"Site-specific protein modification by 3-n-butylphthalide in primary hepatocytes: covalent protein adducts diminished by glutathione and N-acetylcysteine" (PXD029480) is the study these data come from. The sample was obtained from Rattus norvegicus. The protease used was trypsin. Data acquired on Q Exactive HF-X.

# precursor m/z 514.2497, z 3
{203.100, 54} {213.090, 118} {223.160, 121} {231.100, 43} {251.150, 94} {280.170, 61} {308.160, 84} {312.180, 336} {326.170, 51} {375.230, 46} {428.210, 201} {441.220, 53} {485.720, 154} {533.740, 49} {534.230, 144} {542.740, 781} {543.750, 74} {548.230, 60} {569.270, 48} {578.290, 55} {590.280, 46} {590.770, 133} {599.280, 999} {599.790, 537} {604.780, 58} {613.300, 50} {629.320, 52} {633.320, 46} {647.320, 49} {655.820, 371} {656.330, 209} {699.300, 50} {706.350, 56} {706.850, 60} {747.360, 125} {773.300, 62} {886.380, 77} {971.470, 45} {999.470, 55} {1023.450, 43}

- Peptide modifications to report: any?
  Modifications to report: none.

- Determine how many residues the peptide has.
  The peptide is 12 residues long.

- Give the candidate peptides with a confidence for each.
  ETILNDREEEHR
Assignment confidence: 99%

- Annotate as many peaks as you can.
  203.100 [a2]; 213.090 [b2-H2O]; 231.100 [b2]; 312.180 [y2]; 326.170 [b3-H2O]; 428.210 [y6^2]; 441.220 [y3]; 485.720 [y7^2]; 533.740 [y8-H2O^2]; 534.230 [y8-NH3^2]; 542.740 [y8^2]; 590.280 [y9-H2O^2]; 590.770 [y9-NH3^2]; 599.280 [y9^2]; 647.320 [y10-NH3^2]; 655.820 [y10^2]; 699.300 [y5]; 706.350 [y11^2]; 706.850 [y11^2 13C]; 971.470 [b8]